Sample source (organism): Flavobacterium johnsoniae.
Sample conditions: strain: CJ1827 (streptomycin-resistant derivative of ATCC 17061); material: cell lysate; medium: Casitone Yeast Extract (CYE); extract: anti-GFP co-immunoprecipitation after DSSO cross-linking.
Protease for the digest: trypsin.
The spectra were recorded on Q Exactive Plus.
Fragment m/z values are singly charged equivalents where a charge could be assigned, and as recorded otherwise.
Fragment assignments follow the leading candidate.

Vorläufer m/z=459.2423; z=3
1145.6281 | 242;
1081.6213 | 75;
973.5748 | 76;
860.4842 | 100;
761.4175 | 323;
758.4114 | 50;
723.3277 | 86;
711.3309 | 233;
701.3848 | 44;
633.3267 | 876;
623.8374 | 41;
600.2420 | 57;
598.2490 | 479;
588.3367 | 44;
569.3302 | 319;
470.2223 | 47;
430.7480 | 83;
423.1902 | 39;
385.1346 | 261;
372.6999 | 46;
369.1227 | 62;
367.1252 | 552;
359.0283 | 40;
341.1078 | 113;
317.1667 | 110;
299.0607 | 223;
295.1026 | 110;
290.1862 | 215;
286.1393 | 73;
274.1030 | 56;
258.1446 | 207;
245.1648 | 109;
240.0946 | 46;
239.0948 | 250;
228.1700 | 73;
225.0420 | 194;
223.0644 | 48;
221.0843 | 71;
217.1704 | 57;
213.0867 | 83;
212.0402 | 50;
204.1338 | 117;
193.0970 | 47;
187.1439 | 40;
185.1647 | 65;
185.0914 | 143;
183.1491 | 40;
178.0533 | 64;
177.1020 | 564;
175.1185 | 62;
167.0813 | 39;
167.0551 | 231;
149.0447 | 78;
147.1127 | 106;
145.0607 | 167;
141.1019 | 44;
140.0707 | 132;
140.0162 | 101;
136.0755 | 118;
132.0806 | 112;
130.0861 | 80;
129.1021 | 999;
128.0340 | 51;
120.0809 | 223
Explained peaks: y1 +K at 147.1127, y3 +M(+15.99)E at 423.1902, y5 +PL at 633.3267, y5++ at 317.1667, y6 +K at 761.4175, y7 +V at 860.4842, y7++ at 430.7480, y8 +I at 973.5748, y9 +D(+57.02) at 1145.6281, y10++ +T at 623.8374, y1-H2O at 129.1021, y1-NH3 at 130.0861, y2-H2O at 258.1446, y5-CH4SO at 569.3302, y6-NH3++ at 372.6999, y9-CH4SO at 1081.6213, b2-H2O at 213.0867, b3-H2O at 385.1346
Call: ETD(+57.02)IVKPLM(+15.99)EK
Confidence in the match: good
Modifications: carbamidomethylation on D3 and oxidation on M9
Molecular formula: C59H102N14O21S
Matched intensity: 41%
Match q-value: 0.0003
Observed mass: 1374.705 Da
Stretches of unproven order: P7-L8, M9-E10